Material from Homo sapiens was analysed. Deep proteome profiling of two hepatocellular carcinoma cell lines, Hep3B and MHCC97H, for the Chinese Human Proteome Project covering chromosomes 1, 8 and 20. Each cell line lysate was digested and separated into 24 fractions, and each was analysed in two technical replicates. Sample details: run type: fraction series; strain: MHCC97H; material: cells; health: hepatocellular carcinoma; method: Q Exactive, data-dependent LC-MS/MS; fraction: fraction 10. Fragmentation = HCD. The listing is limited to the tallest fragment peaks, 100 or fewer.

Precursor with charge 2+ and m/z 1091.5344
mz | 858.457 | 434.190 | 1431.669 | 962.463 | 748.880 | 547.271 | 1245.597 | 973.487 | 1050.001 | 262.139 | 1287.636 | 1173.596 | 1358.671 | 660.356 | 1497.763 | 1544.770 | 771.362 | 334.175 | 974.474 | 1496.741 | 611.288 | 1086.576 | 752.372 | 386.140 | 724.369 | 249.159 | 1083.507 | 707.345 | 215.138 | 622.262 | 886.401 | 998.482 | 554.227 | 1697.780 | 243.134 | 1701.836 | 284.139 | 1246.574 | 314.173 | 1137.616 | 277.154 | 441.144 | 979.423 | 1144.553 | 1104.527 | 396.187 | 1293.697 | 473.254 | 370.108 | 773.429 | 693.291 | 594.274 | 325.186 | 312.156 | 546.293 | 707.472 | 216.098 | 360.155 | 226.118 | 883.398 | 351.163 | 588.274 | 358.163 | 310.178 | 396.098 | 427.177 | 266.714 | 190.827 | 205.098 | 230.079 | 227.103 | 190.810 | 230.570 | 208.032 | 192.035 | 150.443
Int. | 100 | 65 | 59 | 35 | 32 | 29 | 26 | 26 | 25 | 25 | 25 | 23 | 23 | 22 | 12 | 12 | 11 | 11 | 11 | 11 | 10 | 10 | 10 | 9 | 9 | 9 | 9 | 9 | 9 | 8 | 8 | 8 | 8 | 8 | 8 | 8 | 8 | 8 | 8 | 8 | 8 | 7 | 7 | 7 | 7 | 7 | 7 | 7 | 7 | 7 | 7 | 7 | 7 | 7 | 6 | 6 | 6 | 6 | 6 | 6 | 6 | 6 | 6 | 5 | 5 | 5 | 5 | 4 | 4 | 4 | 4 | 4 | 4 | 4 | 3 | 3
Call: YLGFN[+0.9840]DLANSLDPTLIGDDK (90%); else YLGFNDLANSLDPTLIGDDK picked at isotope +1 (10%)
A deamidated peptide is hard to tell from a heavier isotope of the unmodified one.
Theoretical neutral mass: 2181.0477 Da
Matched intensity: 42%
Source protein: Probable ATP-dependent RNA helicase DDX60-like (DDX60L, Q5H9U9)
Observed mass: 2181.054 Da
Order not fixed by the main ion series: Y1-L2, N5-L7, P13-T14, G17-D18, D19-K20
Peak identities (first sequence):
858.457 → y8
434.190 → y4
547.271 → y5
973.487 → y9
262.139 → y2
1287.636 → y12
1173.596 → y11
1358.671 → y13
660.356 → y6
334.175 → b3
1086.576 → y10
249.159 → a2
215.138 → int TL
1701.836 → y16
277.154 → b2
693.291 → b6-18
205.098 → int GF